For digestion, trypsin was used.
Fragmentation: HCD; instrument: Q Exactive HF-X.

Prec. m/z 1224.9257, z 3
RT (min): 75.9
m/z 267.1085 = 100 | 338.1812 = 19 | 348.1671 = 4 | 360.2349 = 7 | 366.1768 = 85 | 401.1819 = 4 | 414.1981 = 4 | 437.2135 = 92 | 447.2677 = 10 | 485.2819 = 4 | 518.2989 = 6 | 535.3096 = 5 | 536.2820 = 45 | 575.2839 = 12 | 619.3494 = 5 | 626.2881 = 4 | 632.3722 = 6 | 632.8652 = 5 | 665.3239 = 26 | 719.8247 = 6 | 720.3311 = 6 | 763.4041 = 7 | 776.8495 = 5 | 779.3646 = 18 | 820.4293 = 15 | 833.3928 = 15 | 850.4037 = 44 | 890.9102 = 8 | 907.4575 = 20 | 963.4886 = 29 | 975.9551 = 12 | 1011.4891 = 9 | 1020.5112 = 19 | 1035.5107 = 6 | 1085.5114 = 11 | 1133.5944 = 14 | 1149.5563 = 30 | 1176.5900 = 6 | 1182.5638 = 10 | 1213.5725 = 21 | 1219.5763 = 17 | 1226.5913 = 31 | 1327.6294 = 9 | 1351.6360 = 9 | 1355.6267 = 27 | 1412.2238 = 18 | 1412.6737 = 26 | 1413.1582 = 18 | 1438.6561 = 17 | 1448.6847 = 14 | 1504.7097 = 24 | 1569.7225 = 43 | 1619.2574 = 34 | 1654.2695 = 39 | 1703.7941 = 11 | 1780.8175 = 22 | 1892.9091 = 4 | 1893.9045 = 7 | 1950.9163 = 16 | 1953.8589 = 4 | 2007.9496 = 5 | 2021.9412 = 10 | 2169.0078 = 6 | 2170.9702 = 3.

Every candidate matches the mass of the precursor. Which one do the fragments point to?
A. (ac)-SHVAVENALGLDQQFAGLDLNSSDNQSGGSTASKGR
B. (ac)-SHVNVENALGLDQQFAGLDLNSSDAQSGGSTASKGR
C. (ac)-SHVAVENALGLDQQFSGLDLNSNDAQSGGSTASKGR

Result: A, (ac)-SHVAVENALGLDQQFAGLDLNSSDNQSGGSTASKGR.

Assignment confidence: firm
Assignments:
360.2349 → y3
447.2677 → y4
518.2989 → y5
619.3494 → y6
763.4041 → y8
820.4293 → y9
907.4575 → y10
1035.5107 → y11
1149.5563 → y12
575.2839 → y12++
1351.6360 → y14
1438.6561 → y15
719.8247 → y15++
776.8495 → y16++
833.3928 → y17++
1780.8175 → y18
890.9102 → y18++
1893.9045 → y19
1950.9163 → y20
975.9551 → y20++
2021.9412 → y21
1011.4891 → y21++
2169.0078 → y22
1355.6267 → y27++
1654.2695 → y33++
267.1085 → b2
366.1768 → b3
437.2135 → b4
536.2820 → b5
665.3239 → b6
779.3646 → b7
850.4037 → b8
963.4886 → b9
1020.5112 → b10
1133.5944 → b11
2007.9496 → b19
348.1671 → b3-H2O
1569.7225 → b31-NH3++
338.1812 → a3
414.1981 → AVEN internal
720.3311 → y15++ iso1